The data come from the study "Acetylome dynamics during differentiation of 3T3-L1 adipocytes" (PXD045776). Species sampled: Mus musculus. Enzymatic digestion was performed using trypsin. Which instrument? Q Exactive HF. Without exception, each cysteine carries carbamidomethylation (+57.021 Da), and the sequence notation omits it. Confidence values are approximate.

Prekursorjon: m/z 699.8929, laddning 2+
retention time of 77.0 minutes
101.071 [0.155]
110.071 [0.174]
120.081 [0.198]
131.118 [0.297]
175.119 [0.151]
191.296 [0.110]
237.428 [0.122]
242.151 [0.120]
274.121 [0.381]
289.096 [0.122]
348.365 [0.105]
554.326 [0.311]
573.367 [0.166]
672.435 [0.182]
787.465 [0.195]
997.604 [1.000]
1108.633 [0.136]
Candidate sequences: {"LCQPLDVLK[Propionyl]TR": "90%"}
PTMs: propionylation on K9
Intensity explained: 71%
Cleavages seen: 6 of 10
Source protein: Mitochondrial dicarboxylate carrier (Slc25a10, Q9QZD8)
Neutral mass: 1397.771 Da
Peptide ends: one end was not made by the enzyme
Order not fixed by the main ion series: L1-C2, P4-L5, L8-T10
Fragment annotation:
mz,ion
101.07,immonium Q
175.12,y1
274.12,b2
289.10,CQ internal
554.33,y9-H2O²⁺
573.37,y4
672.44,y5
787.47,y6
997.60,y8
1108.63,y9-NH3